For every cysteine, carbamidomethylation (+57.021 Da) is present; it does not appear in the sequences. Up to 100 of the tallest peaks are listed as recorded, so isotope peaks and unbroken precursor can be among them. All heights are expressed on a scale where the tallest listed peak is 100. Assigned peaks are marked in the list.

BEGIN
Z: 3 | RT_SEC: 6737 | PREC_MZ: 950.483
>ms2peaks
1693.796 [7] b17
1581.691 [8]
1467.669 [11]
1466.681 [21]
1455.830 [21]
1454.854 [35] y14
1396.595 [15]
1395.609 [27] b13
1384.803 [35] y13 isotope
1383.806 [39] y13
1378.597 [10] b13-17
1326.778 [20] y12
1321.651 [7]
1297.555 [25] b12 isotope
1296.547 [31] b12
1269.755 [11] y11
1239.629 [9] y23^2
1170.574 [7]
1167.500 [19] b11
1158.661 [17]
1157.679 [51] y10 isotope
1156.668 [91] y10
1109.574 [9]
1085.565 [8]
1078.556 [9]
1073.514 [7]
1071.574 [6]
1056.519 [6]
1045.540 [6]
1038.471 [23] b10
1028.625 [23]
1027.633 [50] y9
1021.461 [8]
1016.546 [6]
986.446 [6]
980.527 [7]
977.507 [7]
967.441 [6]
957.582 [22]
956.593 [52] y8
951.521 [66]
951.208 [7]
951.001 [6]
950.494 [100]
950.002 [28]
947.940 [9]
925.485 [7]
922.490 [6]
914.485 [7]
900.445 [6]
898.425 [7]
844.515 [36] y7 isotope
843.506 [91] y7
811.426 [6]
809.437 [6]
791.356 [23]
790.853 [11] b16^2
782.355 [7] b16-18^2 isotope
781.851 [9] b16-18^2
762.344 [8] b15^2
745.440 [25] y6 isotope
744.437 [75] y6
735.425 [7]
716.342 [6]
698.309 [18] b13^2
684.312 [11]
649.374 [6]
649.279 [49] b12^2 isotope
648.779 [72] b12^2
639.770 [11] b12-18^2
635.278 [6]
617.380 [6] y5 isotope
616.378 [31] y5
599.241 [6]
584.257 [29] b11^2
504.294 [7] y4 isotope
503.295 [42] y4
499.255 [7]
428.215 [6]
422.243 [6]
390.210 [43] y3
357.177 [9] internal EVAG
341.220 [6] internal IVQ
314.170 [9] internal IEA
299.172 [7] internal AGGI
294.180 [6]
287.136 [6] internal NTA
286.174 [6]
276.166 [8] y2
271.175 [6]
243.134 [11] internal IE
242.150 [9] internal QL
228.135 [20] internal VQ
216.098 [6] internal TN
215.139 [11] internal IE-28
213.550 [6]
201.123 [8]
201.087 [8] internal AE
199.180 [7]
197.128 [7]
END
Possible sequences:
  VGTNNHENTAEEVAGGIEAIVQLINTR	99%
Modified residues: none | Elemental formula: C119H197N37O44 | Protein's organism: Homo sapiens | Neutral mass: 2848.427 Da

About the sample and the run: Source species: Homo sapiens. Experimental condition: material: lung tissue; clinical group: adjacent non-malignant lung tissue; method: nanoLC-MS/MS, Q Exactive Plus, data-dependent, label-free. Peptides were fragmented with HCD.